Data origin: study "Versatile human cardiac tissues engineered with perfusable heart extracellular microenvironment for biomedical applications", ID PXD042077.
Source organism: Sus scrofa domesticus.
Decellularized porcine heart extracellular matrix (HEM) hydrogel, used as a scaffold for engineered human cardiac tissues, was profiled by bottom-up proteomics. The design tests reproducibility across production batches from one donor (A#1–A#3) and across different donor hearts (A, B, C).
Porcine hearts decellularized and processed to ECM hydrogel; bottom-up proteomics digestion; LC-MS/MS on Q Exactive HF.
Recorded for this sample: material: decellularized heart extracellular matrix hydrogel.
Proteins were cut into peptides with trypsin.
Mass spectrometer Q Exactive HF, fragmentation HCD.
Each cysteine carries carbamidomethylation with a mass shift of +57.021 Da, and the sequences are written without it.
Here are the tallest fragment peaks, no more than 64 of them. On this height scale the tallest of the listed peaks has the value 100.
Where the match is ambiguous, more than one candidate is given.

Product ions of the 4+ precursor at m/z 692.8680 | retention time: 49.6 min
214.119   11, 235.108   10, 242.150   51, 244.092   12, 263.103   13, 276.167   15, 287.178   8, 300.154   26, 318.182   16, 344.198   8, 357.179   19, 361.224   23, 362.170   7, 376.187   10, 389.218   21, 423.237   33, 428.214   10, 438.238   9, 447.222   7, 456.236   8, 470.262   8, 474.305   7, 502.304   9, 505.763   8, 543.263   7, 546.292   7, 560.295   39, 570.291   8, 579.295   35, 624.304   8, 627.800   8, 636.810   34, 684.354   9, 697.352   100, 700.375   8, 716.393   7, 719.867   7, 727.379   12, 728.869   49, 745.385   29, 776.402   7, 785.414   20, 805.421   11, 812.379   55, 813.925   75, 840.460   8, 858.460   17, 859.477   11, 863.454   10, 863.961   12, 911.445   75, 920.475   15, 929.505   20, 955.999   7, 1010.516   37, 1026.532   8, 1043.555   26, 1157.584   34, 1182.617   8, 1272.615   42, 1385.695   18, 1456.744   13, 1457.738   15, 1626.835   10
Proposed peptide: ALGFLGGELANVGLALDFVVDHHFTR
Reliability: 99%
PTMs: none | Chemical formula: C128H194N34O35 | Calculated monoisotopic mass: 2767.4446 Da
Ions assigned: 697.352: y5, 813.925: y14(2+), 911.445: y7, 812.379: y6, 242.150: b3, 728.869: y12(2+), 1272.615: y10, 560.295: y4, 1010.516: y8, 579.295: y9(2+), 1157.584: y9, 636.810: y10(2+), 423.237: y3, 745.385: b8, 300.154: int. GEL, 1043.555: b11, 361.224: a4, 389.218: b4, 929.505: b10, 785.414: y13(2+), 357.179: int. LGGE, 1385.695: y11, 858.460: b9, 318.182: int. LGF, 276.167: y2, 920.475: y16(2+), 1457.738: y12 iso1, 263.103: int. DF, 1456.744: y12, 727.379: b8-H2O, 244.092: int. GGE, 863.961: y15(2+) iso1, 805.421: y14-NH3(2+), 214.119: int. NV, 376.187: int. LDF, 428.214: int. ELAN, 235.108: int. DF-CO, 1626.835: y14, 863.454: y15(2+), 684.354: y11-H2O(2+), 502.304: b5, 1182.617: b13-NH3, 1026.532: b11-NH3, 570.291: y9-H2O(2+), 505.763: y8(2+), 456.236: y7(2+), 627.800: y10-H2O(2+), 840.460: b9-H2O, 447.222: y7-H2O(2+), 719.867: y12-H2O(2+), 474.305: a5, 776.402: y13-H2O(2+), 955.999: y17(2+), 543.263: y4-NH3, 362.170: int. DFV